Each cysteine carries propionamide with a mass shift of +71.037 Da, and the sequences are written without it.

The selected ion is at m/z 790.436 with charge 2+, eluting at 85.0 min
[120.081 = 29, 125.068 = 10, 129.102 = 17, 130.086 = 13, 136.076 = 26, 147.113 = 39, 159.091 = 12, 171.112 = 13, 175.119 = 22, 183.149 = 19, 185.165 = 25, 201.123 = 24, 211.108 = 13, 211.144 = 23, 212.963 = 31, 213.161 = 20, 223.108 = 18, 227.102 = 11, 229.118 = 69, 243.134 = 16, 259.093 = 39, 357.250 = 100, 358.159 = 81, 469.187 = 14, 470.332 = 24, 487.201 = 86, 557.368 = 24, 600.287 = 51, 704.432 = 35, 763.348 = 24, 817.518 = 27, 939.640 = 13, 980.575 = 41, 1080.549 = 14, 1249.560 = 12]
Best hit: (fo)-SLEEIYLFSLPIK (90%)
Modified residues: formylation on the N-terminus
Monoisotopic mass: 1578.8545 Da
Matched intensity: 80%
Precursor neutral mass: 1578.857 Da
Residues the ladder does not order: S1-L2, P11-I12
Fragment ions: immonium F 120.081, y1-H2O 129.102, y1-NH3 130.086, immonium Y 136.076, y1 147.113, internal LP-CO 183.149, a2 201.123, b2-H2O 211.108, internal LP 211.144, b2 229.118, internal LE 243.134, internal EE 259.093, y3 357.250, b3 358.159, b4-H2O 469.187, y4 470.332, b4 487.201, y5 557.368, b5 600.287, y6 704.432, b6 763.348, y7 817.518, y8 980.575

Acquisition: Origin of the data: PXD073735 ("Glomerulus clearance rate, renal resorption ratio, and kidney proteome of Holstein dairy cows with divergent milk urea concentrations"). Biological source: Bos taurus. Digestion was done with trypsin. Acquisition instrument: Q Exactive HF.